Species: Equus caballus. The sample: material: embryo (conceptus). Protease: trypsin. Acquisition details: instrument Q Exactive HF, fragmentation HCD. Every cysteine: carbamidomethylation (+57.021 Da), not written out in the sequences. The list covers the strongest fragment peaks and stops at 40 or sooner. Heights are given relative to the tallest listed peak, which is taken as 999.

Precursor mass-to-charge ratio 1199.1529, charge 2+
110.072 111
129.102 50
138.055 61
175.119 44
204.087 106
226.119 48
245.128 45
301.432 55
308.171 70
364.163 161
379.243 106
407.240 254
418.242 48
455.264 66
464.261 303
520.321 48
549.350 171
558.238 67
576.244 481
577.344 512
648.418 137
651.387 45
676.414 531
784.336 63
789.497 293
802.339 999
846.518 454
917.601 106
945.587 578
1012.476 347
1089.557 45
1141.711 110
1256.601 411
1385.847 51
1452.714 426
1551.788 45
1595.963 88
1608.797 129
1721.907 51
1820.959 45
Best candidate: AVVHGIVLGVPVPFPIPEPDGCK - 99%
Formula: C112H177N27O29S
Error: -0.6 ppm
Share of listed intensity explained: 91%
Source protein: NPC intracellular cholesterol transporter 2 (NPC2, F7CIW5)
Stretches of unproven order: A1-H4, P11-V12, P13-F14, P15-I16, P17-E18, P19-D20, G21-K23
Assigned peaks: immonium H (110.072), y1-H2O (129.102), PF internal (245.128), HGI internal (308.171), y3 (364.163), a4 (379.243), b4 (407.240), PFPI internal (455.264), b5 (464.261), a6 (549.350), y5-H2O (558.238), y5 (576.244), b6 (577.344), a7 (648.418), PVPFPI internal (651.387), b7 (676.414), y7-H2O (784.336), b8 (789.497), y7 (802.339), b9 (846.518), b10 (945.587), y9 (1012.476), b12 (1141.711), y11 (1256.601), y13 (1452.714), y14 (1551.788), b16 (1595.963), y15 (1608.797), y17 (1820.959)